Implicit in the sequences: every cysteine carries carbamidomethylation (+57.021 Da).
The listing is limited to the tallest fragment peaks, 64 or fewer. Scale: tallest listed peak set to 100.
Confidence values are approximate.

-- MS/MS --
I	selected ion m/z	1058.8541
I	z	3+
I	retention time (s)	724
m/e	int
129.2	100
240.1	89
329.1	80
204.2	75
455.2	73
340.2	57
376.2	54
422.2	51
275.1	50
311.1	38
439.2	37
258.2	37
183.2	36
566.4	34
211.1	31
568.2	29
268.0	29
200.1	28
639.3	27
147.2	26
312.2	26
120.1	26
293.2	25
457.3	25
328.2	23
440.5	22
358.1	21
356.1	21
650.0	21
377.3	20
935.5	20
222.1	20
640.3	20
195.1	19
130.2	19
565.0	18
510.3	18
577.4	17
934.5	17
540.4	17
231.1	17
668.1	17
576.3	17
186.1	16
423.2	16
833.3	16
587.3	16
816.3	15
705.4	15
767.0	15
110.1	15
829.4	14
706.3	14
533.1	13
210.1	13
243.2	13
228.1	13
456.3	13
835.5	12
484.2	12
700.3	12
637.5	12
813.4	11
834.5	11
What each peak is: 147.2: y1 +K | 204.2: y2 +G | 275.1: y3 +A | 376.2: y4 +T | 576.3: y6 +SL | 705.4: y7 +E | 833.3: y8 +Q | 934.5: y9 +T | 565.0: y11(2+) +GH | 767.0: y15(2+) | 258.2: b2 +EK | 329.1: b3 +A | 457.3: b4 +Q | 129.2: y1-18 | 186.1: y2-18 | 240.1: b2-18 | 311.1: b3-18 | 439.2: b4-18 | 110.1: Imm-H | 120.1: Imm-F | 834.5: y8 isotope
Top candidate: EKAQPLEDLAGFTELSETSGHTQESLTAGK [very high]
PTMs: none | Formula: C135H216N36O52 | Calculated mass: 3173.5364 Da | Explained intensity: 45% | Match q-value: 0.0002 | Order taken from the database: E1-K2, P5-L15, S16-S19, G20-H21, S25-L26

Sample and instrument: Spectral libraries for DIA and PRM assays of viral proteins were also generated. Protease used: trypsin. Which instrument? Orbitrap Fusion Lumos. Fragment tolerance: 0.5 m/z.